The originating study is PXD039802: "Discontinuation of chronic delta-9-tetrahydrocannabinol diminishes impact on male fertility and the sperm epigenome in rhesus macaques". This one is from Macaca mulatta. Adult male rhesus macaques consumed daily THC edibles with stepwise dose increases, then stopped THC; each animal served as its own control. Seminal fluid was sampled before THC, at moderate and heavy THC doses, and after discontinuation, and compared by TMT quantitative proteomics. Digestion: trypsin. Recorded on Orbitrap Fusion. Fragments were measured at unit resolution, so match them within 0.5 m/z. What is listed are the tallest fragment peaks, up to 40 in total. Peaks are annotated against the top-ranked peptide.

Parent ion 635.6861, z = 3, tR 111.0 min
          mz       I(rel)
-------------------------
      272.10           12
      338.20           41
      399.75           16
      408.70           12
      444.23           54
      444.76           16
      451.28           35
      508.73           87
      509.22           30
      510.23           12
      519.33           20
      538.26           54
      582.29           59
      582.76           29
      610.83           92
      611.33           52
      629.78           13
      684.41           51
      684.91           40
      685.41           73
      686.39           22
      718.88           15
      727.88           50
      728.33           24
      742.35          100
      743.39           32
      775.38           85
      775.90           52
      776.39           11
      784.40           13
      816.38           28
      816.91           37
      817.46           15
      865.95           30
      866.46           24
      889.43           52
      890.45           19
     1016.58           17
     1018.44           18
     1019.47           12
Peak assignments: 338.20 [y2]; 408.70 [b5 2+]; 451.28 [y3]; 508.73 [b7 2+]; 519.33 [b2]; 538.26 [y4]; 582.29 [b8 2+]; 610.83 [b9 2+]; 629.78 [prec-H2O 3+]; 684.41 [b10 2+]; 685.41 [y5]; 686.39 [y5 iso1]; 718.88 [b11-H2O 2+]; 727.88 [b11 2+]; 742.35 [y6]; 743.39 [y6 iso1]; 775.38 [b12-H2O 2+]; 784.40 [b12 2+]; 816.38 [b5]; 865.95 [b13 2+]; 889.43 [y7]; 890.45 [y7 iso1]; 1016.58 [b7]; 1018.44 [y8]; 1019.47 [y8 iso1]
Interpretation: (tmtpro)-ITPSLAEFGFSLYR (prob. 0.99)
Mods: a TMTpro tag on the N-terminus | Elemental formula: C84[13C]7H138N18[15N]2O24 | Calculated mass: 1904.0368 Da | Precursor mass error: -0.2 ppm | Explained intensity: 71% | Bond coverage: 10 of 13 | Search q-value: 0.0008 | Order not shown by the fragments: I1-T2, P3-L5